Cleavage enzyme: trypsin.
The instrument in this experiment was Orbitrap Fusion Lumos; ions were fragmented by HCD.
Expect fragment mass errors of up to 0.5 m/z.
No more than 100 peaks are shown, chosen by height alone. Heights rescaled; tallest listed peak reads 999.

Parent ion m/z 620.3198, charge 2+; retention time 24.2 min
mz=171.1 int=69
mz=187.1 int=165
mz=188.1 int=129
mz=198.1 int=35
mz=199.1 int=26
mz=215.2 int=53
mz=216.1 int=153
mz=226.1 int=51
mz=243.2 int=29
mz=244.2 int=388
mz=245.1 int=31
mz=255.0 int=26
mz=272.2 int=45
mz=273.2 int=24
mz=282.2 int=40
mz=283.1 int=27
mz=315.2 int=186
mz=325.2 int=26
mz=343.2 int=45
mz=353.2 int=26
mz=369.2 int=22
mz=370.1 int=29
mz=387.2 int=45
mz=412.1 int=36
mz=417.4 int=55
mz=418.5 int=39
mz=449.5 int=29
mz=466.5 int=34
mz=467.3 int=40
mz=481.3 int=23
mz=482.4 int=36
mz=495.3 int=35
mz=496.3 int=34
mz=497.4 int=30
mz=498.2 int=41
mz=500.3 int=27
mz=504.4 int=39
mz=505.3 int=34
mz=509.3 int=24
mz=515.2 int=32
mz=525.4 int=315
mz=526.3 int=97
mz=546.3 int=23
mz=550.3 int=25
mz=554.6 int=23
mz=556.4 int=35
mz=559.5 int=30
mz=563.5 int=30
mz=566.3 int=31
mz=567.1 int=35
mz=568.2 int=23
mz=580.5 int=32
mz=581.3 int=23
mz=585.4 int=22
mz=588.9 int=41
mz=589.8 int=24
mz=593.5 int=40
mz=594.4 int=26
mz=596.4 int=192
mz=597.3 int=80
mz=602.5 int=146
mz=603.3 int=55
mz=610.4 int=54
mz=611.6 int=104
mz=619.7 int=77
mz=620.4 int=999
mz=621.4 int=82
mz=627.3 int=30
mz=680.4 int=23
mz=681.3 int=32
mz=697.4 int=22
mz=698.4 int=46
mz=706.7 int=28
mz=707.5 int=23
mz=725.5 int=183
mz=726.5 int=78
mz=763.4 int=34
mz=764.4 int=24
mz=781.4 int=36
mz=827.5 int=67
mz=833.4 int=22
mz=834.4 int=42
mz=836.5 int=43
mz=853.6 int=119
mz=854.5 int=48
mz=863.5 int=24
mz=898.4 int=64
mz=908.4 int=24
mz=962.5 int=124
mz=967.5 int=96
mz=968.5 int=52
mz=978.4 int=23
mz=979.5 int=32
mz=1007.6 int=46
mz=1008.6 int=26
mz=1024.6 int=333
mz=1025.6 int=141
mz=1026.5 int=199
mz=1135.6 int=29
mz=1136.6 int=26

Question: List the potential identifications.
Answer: NTGNQEAPIAPK
Conf.: firm

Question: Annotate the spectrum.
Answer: y2 = 244.2, y3 = 315.2, y5 = 525.4, y6 = 596.4, y7 = 725.5, y8 = 853.6, y9 = 967.5, y10 = 1024.6, y11 2+ = 563.5, b2 = 216.1, b3 = 273.2, b4 = 387.2, b5 = 515.2, y2-H2O = 226.1, y8-NH3 = 836.5, b2-H2O = 198.1, b3-H2O = 255.0, b4-H2O = 369.2, b4-NH3 = 370.1, b5-NH3 = 498.2, b6-NH3 = 627.3, b7-H2O = 697.4, b7-NH3 = 698.4, b9-NH3 = 908.4, b10-H2O = 978.4, b10-NH3 = 979.5, parent-H2O 2+ = 611.6, y5 isotope = 526.3, y6 isotope = 597.3, y7 isotope = 726.5, y8 isotope = 854.5, y10 isotope = 1025.6

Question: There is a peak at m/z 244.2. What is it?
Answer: The signal at m/z 244.2 corresponds to y2, namely the last 2 residues (PK), charge 1+.